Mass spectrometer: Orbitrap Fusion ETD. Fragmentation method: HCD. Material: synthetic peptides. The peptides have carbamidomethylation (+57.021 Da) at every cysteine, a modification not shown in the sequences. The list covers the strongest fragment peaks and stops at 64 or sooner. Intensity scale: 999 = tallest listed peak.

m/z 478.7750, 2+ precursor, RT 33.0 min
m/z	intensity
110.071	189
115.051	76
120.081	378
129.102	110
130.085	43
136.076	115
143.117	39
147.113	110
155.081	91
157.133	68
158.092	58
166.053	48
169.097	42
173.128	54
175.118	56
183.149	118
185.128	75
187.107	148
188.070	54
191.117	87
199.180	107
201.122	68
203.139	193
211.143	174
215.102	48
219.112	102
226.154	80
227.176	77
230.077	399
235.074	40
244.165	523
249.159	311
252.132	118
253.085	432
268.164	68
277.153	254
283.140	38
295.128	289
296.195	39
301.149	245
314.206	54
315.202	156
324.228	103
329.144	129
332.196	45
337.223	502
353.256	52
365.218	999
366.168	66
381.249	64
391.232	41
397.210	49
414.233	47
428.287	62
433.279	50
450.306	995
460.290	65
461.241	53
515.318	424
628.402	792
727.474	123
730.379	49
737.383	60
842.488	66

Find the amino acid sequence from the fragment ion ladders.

Precursor neutral mass is 955.535 Da (m/z 478.7750, charge state 2+).

We read the y series from the C-terminus, starting from water plus a proton (19.018):
y1 147.113: +128.095 = K
y2 244.165: +97.052 = P
y3 315.202: +71.037 = A
y4 428.287: +113.085 = L/I
y5 515.318: +87.031 = S
y6 628.402: +113.084 = L/I
y7 727.474: +99.072 = V
Gap from the last y ion to MH+: 229.07 = tentatively D + N, order unknown

b fragments, read from the N-terminus, starting with one proton (1.007):
b 115.051: +114.044 = tentatively N, or G + G
b 230.077: +115.026 = D
b 329.144: +99.067 = V

Sequence with mass gaps: [gap 114.044]DVLSLAPK. L is written for L/I.

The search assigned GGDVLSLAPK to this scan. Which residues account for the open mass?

The gap of 114.044 is GG, calculated 114.043.
The whole peptide comes to 955.534 Da, against 955.535 measured.

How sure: 0.99
Interpreted peaks:
ion	m/z
b2	115.051
y1-H2O	129.102
y1-NH3	130.085
y1	147.113
y2-H2O	226.154
b3	230.077
y2	244.165
y5-H2O(2+)	249.159
internal LSL-H2O	296.195
a4	301.149
internal LSL	314.206
y3	315.202
b4	329.144
y4	428.287
y5	515.318
y6	628.402
y7	727.474